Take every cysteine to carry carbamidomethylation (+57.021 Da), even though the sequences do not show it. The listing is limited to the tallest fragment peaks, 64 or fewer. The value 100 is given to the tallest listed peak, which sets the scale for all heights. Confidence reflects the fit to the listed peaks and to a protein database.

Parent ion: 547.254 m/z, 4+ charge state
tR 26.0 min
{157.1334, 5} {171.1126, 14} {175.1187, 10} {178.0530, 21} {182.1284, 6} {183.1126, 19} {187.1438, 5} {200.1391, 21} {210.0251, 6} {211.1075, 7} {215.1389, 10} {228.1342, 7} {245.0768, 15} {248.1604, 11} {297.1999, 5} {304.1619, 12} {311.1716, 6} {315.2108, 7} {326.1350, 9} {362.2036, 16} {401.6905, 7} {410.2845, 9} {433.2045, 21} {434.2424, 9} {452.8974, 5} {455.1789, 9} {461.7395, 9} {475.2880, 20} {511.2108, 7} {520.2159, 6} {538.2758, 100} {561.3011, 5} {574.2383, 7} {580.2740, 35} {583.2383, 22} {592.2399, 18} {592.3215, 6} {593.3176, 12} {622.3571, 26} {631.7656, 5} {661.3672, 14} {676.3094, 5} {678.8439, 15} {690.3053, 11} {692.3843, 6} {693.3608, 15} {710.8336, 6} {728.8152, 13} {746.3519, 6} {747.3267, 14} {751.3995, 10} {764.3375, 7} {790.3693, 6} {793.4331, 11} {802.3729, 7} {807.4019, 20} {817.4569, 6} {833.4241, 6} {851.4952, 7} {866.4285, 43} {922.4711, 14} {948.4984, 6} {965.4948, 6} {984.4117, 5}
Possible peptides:
- SGPGYEHGHSSSPVNLFEER	probable
Molecular formula: C94H136N28O33; Explained intensity: 24%; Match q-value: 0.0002; Neutral mass: 2184.987 Da; Order not fixed by the main ion series: S1-S12, P13-V14
Labelled peaks: 175.1187 [y1+], 304.1619 [y2+], 311.1716 [internal PVN], 433.2045 [y3+], 580.2740 [y4+], 583.2383 [b12-H2O++], 592.2399 [b12++], 631.7656 [b13-H2O++], 690.3053 [b14++], 693.3608 [y5+], 747.3267 [b15++], 790.3693 [y6-NH3+], 807.4019 [y6+]

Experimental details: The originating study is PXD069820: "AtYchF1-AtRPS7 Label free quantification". Sample origin: Arabidopsis thaliana. Conditions of this sample: material: whole seedlings; time: 11 days old. Proteins were digested with trypsin. Fragment spectra were generated by HCD and measured on Orbitrap Fusion Lumos.